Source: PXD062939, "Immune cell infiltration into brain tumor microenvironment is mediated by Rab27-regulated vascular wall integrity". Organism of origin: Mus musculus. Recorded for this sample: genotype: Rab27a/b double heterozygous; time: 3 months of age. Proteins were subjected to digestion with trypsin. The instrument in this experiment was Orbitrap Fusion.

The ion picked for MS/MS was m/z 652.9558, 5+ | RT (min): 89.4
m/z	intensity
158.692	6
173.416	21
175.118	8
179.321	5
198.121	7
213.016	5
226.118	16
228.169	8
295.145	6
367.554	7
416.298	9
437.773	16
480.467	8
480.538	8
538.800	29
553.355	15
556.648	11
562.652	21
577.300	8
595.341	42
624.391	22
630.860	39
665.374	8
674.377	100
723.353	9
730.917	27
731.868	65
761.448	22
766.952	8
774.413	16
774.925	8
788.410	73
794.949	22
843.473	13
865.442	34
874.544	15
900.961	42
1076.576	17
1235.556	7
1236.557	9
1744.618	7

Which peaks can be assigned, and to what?
175.118 = y1+, 416.298 = y3+, 553.355 = y4+, 624.391 = y5+, 761.448 = y6+, 437.773 = y7++, 538.800 = y9++, 595.341 = y10++, 630.860 = y11++, 674.377 = y12++, 730.917 = y13++, 794.949 = y15++, 843.473 = y16++, 562.652 = y16+++, 228.169 = b2+, 731.868 = b15++, 788.410 = b16++, 865.442 = b18++, 577.300 = b18+++, 900.961 = b19++, 665.374 = y12-H2O++, 723.353 = b15-NH3++, 226.118 = internal-PGA

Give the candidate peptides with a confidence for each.
KVADALANAAGHLDDLPGALSALSDLHAHKLR
Confidence in the match: 0.99

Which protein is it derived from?
Alpha globin 1 (Hba-a1, Q91VB8), residues 62 to 93 (shared; other genes: 5).

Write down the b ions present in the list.
b2, b15, b16, b18 and b19.

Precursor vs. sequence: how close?
Using the theoretical m/z of 652.9558, one obtains an error of 0.0 ppm.

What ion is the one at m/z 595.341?
m/z 595.341: y10++, the last 10 residues (LSDLHAHKLR), charge 2+.